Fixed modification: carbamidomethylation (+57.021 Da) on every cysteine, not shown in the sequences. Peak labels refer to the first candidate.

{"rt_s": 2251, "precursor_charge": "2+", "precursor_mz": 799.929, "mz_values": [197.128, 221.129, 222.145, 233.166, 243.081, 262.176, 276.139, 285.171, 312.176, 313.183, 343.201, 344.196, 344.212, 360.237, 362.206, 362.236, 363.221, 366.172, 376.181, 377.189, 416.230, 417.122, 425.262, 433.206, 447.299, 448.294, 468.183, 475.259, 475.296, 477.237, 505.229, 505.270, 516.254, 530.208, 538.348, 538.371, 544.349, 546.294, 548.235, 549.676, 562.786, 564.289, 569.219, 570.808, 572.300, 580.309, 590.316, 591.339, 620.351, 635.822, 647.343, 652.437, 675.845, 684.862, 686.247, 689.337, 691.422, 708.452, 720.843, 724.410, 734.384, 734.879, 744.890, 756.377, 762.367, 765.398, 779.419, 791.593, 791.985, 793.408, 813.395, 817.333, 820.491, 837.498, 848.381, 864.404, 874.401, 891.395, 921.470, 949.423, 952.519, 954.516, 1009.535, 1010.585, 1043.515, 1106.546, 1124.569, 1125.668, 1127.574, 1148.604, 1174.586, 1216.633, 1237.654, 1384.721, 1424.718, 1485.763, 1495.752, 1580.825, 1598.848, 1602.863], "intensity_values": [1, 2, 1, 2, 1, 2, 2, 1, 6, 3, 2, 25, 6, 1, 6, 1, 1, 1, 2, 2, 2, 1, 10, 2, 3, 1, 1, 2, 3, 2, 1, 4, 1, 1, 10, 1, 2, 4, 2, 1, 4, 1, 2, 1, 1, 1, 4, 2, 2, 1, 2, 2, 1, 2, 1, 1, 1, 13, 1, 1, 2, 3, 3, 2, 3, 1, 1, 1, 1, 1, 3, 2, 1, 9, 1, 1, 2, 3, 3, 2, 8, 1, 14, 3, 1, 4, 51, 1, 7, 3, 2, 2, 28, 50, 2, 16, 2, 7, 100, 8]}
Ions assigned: {"y(2)+ +HR": 312.176, "y(3)+ +L": 425.262, "y(4)+ +L": 538.348, "y(6)+ +GI": 708.452, "y(7)+ +E": 837.498, "y(8)+ +D": 952.519, "y(9)+ +G": 1009.535, "y(9)++": 505.270, "y(10)+ +D": 1124.569, "y(10)++": 562.786, "y(11)+ +I": 1237.654, "y(12)+ +F": 1384.721, "y(13)+ +T": 1485.763, "b(3)+ +ITF": 362.206, "b(4)+ +I": 475.296, "b(5)+ +D": 590.316, "b(6)+ +G": 647.343, "b(7)+ +D": 762.367, "b(8)+ +E": 891.395, "b(11)+ +GIL": 1174.586, "b(13)+ +LH": 1424.718, "y(6)-NH3+": 691.422, "y(10)-H2O+": 1106.546, "y(13)-H2O++": 734.384, "y(13)-NH3++": 734.879, "b(2)-H2O+": 197.128, "b(3)-H2O+": 344.196, "b(5)-H2O+": 572.300, "b(10)-H2O+": 1043.515, "a(4)+": 447.299, "precursor+": 1598.848, "int. DGDE": 417.122, "int. FIDG": 433.206}
Peptide call: ITFIDGDEGILLHR
Match confidence: 0.99
Modified residues: none
Molecular formula: C72H115N19O22
Calculated monoisotopic mass: 1597.8464 Da
Intensity explained: 74%
Cleavages seen: 12 of 13
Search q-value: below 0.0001
Protein match: Citrate synthase (gltA, P0ABH7)
Stretches of unproven order: G9-I10

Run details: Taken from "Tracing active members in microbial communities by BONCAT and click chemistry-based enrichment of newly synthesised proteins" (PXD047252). The study's record names Saccharomyces cerevisiae and Escherichia coli str. K-12 substr. W3110. Conditions of this sample: extract: newly synthesised protein eluate (amino acid-blocked streptavidin beads). Protease: trypsin. Data acquired on Bruker Daltonics timsTOF series.